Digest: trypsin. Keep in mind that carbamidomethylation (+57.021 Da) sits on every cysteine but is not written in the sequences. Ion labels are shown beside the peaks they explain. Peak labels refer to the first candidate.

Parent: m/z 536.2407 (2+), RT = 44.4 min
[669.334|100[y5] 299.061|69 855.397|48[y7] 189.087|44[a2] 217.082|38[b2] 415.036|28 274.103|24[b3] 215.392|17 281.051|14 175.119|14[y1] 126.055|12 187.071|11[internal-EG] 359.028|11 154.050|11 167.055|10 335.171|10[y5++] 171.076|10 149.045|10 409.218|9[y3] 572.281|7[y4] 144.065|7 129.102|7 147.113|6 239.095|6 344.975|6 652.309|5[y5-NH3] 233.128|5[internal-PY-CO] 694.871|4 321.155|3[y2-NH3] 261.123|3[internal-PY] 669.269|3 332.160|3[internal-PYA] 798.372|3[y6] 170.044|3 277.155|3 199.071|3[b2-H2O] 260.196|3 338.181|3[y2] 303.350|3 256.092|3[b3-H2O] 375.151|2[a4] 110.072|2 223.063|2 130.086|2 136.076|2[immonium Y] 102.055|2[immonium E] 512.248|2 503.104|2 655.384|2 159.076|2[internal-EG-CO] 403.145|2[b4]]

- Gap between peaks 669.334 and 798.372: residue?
  The difference is 129.038, which corresponds to glutamate (E), residue mass 129.043.

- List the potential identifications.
  SEGEPYAYR (99%)

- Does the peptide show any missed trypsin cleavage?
  No missed cleavages.

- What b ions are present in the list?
  b2, b3 and b4.

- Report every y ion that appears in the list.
  y1, y2, y3, y4, y5, y6 and y7.

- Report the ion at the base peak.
  Assignment for m/z 669.334: y5, i.e. the last 5 residues (PYAYR), charge 1+.